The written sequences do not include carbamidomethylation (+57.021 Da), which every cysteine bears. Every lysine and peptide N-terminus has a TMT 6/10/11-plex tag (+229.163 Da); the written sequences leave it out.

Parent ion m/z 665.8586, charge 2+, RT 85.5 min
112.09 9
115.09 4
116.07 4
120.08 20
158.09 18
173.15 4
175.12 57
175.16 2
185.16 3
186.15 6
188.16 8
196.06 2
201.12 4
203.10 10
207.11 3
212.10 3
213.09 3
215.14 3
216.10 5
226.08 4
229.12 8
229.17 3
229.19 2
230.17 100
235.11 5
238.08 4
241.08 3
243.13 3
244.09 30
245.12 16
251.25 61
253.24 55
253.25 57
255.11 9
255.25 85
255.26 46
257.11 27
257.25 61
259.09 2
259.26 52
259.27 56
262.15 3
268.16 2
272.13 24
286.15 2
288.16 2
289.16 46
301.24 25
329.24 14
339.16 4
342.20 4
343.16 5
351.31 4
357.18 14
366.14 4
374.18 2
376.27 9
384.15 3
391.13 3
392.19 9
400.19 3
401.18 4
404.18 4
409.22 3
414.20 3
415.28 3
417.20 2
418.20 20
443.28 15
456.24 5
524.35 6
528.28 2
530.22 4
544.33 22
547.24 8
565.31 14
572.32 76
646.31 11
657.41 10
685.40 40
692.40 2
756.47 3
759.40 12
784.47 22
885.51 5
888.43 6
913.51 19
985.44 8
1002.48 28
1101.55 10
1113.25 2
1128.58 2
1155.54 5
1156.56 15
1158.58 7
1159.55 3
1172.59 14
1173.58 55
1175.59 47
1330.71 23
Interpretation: VNEIVEENR
Estimated confidence: confident, 99%
Mods: only the fixed ones
Calculated monoisotopic mass: 1329.7091 Da
Precursor mass error: -4.9 ppm
From protein: Coiled-coil-helix-coiled-coil-helix domain-containing protein 7 (MGAL_10B065794, A0A8B6EIN7)
Neutral mass: 1329.703 Da
Order not fixed by the main ion series: none
Annotated peaks: 175.12 is y1, 289.16 is y2, 418.20 is y3, 547.24 is y4, 646.31 is y5, 759.40 is y6, 888.43 is y7, 1002.48 is y8, 329.24 is b1, 443.28 is b2, 572.32 is b3, 685.40 is b4, 784.47 is b5, 913.51 is b6, 158.09 is y1-NH3, 272.13 is y2-NH3, 400.19 is y3-H2O, 401.18 is y3-NH3, 530.22 is y4-NH3, 301.24 is a1, 415.28 is a2, 544.33 is a3, 657.41 is a4, 1330.71 is prec, 339.16 is internal-NEI-H2O, 342.20 is internal-EIV, 357.18 is internal-NEI, 456.24 is internal-NEIV, 112.09 is imm(R-NH3), 230.17 is cleaved tag

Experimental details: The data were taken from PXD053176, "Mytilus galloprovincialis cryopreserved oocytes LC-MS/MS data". The sample comes from Mytilus galloprovincialis. Recorded for this sample: material: oocytes; multiplexed conditions: seawater control, DMSO 1.5 M, ethylene glycol 1.5 M, each cryoprotectant with flash freezing or monitored slow freezing; fraction: 1. Digested with trypsin. Instrument | LTQ Orbitrap Elite.